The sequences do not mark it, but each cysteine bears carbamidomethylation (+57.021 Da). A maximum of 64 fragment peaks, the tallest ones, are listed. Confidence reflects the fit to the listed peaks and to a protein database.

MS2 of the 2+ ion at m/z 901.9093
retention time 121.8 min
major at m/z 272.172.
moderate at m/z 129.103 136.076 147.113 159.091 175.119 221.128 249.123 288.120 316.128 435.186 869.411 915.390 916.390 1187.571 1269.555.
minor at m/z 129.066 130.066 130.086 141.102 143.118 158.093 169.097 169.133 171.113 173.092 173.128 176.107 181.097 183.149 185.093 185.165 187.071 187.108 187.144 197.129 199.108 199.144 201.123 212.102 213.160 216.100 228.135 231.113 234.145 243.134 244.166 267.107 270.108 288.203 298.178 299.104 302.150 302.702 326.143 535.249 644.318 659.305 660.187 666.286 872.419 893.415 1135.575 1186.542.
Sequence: FTADVPTGANYMWDSK
How sure: probable, 90%
Molecular formula: C81H115N19O26S; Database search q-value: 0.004; Source protein: Ubiquitin carboxyl-terminal hydrolase 7 (math-33, Q7JKC3); Location: 172-187; Protein's organism: Caenorhabditis elegans
Ions assigned:
147.113,y1
234.145,y2
535.249,y4
666.286,y5
1269.555,y11
249.123,b2
435.186,b4
129.103,y1-H2O
130.086,y1-NH3
231.113,b2-H2O
302.150,b3-H2O
221.128,a2
270.108,internal TAD-H2O
288.120,internal TAD
298.178,internal VPT
136.076,imm(Y)
159.091,imm(W)

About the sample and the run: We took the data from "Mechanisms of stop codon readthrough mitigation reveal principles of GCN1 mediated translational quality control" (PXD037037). The study covers Caenorhabditis elegans and Homo sapiens. Proteins were digested with trypsin. Instrument and fragmentation method: Q Exactive HF, HCD.